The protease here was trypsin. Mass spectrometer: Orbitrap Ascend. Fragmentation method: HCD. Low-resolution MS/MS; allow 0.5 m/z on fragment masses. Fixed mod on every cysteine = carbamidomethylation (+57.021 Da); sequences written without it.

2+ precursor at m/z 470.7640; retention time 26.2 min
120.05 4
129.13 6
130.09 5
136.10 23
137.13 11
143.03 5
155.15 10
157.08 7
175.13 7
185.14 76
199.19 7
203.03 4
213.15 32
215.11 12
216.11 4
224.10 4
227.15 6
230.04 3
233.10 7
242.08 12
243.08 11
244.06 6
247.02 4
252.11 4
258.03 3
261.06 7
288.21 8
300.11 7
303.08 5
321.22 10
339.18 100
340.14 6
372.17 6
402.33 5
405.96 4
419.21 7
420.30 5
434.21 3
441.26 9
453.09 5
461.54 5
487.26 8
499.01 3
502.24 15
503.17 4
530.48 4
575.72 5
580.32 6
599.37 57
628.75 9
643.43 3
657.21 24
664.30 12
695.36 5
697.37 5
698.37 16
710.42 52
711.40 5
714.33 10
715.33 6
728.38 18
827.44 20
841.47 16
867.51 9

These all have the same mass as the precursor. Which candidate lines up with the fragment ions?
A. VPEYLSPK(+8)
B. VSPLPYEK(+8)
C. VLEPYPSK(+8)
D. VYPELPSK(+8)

C. Ion matches (b and y): 5 for A, 3 for B, 10 for C and 6 for D.

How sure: almost certain
Ion assignments: y1 = 155.15, y2 = 242.08, y3 = 339.18, y4 = 502.24, y5 = 599.37, y6 = 728.38, y7 = 841.47, b2 = 213.15, y2-H2O = 224.10, y3-H2O = 321.22, a2 = 185.14, imm(Y) = 136.10, y4 13C = 503.17